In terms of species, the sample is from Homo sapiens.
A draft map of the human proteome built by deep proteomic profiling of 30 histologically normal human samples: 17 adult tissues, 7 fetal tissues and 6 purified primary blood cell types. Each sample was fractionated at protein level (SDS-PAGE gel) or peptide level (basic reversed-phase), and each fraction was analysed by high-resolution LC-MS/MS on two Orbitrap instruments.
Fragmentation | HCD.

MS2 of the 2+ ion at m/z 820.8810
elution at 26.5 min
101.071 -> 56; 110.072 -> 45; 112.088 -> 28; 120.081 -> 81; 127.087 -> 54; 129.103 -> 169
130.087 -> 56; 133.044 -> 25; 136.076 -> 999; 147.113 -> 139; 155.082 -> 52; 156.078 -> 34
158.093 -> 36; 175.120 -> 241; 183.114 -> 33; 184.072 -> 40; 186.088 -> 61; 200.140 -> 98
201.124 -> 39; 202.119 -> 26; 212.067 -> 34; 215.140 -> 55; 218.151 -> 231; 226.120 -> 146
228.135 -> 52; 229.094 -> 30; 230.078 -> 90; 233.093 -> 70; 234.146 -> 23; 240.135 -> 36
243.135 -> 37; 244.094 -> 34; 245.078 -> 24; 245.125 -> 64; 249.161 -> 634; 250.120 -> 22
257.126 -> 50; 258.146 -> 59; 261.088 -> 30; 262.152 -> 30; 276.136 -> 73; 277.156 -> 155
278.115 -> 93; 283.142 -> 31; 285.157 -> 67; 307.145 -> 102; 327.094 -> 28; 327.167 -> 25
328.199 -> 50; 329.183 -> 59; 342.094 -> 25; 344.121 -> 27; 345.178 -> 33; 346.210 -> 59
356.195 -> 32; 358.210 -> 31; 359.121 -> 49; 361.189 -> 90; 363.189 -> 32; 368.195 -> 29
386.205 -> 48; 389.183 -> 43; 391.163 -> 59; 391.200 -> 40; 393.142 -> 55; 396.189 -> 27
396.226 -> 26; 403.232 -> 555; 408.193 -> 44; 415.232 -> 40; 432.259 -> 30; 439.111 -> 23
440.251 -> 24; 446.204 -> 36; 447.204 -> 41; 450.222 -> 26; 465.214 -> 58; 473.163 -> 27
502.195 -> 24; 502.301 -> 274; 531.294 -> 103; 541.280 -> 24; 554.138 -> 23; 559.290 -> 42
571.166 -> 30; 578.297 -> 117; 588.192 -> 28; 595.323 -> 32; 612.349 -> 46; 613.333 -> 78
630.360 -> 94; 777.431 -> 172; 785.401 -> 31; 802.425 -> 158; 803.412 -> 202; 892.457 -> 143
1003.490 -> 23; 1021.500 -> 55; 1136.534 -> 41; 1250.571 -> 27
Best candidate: IYNNN(deam)EDFQVGQAK [probable]; else IYNN(deam)NEDFQVGQAK [unlikely]
Formula: C71H105N19O26
Calculated mass: 1639.7478 Da
Error: -0.2 ppm
Share of listed intensity explained: 64%
Protein match: Transketolase (TKT, P29401)
Position in protein: 480-493
Precursor neutral mass: 1639.747 Da
Assigned peaks for the first candidate:
imm Y: 136.076
a2: 249.161
y4: 403.232
y5: 502.301
y2: 218.151
y7: 777.431
y1-H2O: 129.103
b2: 277.156
y8: 892.457
y1: 147.113
y2-H2O: 200.140
y6: 630.360
internal-YN: 278.115
internal-NN(deam): 230.078
imm F: 120.081
y6-NH3: 613.333
internal-FQ: 276.136
internal-QVG: 285.157
internal-GQ: 186.088
y3-NH3: 329.183
internal-DFQ: 391.163
y3: 346.210
imm Q: 101.071
y1-NH3: 130.087
y9: 1021.500
internal-QV: 228.135
internal-GQA: 257.126
y3-H2O: 328.199
internal-NN(deam)E: 359.121
y4-NH3: 386.205
y10: 1136.534
b3: 391.200
y2-NH3: 201.124
internal-GQ-CO: 158.093
internal-VGQA: 356.195
internal-NN: 229.094
y11: 1250.571
internal-NNN(deam): 344.121
internal-NNN(deam)E: 473.163
internal-N(deam)E: 245.078
y9-H2O: 1003.490
internal-YN-CO: 250.120